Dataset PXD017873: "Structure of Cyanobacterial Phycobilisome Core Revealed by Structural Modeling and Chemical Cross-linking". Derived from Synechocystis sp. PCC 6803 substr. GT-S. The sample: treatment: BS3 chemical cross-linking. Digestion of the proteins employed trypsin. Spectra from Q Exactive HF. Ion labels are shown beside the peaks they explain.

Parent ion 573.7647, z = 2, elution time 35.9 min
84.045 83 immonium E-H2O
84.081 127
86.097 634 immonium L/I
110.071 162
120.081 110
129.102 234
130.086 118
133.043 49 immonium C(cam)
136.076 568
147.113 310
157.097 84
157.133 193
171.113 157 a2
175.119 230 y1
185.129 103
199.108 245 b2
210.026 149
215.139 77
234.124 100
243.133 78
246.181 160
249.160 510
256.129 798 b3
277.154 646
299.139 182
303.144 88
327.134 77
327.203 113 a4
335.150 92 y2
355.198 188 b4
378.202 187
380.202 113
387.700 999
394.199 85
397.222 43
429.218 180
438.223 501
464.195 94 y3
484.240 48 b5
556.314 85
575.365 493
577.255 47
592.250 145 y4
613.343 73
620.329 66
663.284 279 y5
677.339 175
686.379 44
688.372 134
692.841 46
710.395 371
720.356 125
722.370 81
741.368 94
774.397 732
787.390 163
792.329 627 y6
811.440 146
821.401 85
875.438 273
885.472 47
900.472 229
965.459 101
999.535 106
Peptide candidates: {"[Formyl]-GLGVEAQEC[Carbamidomethyl]R": "fairly high"}
Chemical formula: C45H75N15O18S
Theoretical neutral mass: 1145.5135 Da
Share of listed intensity explained: 28%
Bonds covered: 8 of 9
Source protein: Phycobiliprotein ApcE (apcE, Q55544)
Residues the ladder does not order: G1-L2